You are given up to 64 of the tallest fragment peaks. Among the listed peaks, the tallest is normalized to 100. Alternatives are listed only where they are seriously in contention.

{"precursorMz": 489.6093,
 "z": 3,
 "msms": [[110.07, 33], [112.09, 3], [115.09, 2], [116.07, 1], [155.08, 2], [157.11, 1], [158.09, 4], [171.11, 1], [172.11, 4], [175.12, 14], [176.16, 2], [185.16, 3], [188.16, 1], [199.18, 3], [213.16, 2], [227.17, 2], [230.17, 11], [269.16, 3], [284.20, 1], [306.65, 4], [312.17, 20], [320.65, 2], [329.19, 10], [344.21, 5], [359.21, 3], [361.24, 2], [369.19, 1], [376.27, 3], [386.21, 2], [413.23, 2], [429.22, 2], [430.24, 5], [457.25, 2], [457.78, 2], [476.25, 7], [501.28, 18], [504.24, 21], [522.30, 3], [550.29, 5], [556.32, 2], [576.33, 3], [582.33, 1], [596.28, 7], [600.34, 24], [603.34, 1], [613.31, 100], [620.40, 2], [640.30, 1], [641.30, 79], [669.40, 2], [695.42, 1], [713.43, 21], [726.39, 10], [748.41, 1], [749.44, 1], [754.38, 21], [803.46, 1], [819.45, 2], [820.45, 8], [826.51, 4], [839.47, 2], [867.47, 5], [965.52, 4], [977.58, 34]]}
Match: [TMT6plex]-NC[Carbamidomethyl]HLLVATPGR
Match confidence: 99%
Mods: a TMT 6/10/11-plex tag on the N-terminus and carbamidomethylation on C2
Formula: C60[13C]4H108N19[15N]O17S
Error: +2.3 ppm
Matched intensity: 79%
Backbone bonds with an ion: 9 of 10
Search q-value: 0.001
Residues whose order the peaks leave open: P9-G10
Explained peaks: 110.07 imm(H), 112.09 imm(R-NH3), 155.08 internal-PG, 157.11 y1-H2O, 158.09 y1-NH3, 171.11 internal-VA, 175.12 y1, 185.16 internal-LV-CO, 199.18 internal-LL-CO, 213.16 internal-LV, 227.17 internal-LL, 230.17 intact tag, 284.20 internal-LVA, 312.17 y3-NH3, 329.19 y3, 344.21 b1, 369.19 b4-NH3++, 430.24 y4, 476.25 a2, 501.28 y5, 504.24 b2, 582.33 y6-H2O, 600.34 y6, 613.31 a3, 641.30 b3, 695.42 y7-H2O, 713.43 y7, 726.39 a4, 754.38 b4, 826.51 y8, 839.47 a5, 867.47 b5

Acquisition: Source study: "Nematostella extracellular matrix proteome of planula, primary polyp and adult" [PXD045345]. Sample: Nematostella vectensis. The sample: material: decellularized mesoglea (extracellular matrix). The protease here was trypsin. Spectra were acquired on Q Exactive.